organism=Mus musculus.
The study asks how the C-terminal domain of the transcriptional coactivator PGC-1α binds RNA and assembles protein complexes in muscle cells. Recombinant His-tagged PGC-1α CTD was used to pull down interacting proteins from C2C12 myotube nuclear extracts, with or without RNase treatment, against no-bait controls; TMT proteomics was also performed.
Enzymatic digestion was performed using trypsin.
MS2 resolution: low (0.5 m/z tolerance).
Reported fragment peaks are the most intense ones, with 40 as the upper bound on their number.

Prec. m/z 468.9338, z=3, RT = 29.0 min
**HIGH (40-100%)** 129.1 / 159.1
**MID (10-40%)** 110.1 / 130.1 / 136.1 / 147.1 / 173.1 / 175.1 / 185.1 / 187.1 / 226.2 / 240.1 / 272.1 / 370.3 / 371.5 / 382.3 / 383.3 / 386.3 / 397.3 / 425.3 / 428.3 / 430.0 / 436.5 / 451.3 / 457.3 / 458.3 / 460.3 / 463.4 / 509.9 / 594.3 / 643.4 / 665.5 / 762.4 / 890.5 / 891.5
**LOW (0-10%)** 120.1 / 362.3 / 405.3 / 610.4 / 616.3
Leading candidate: SVSLKGAPAMTSKK, probability 0.99
Modifications: none; Elemental formula: C60H109N17O19S; Precursor mass error: -0.8 ppm
Assigned peaks:
129.1	y1-H2O
147.1	y1
159.1	a2
187.1	b2
362.3	y3
397.3	b9-H2O^2+
509.9	y10^2+
594.3	y5
643.4	b7
665.5	y6
762.4	y7
890.5	y9
891.5	y9 iso1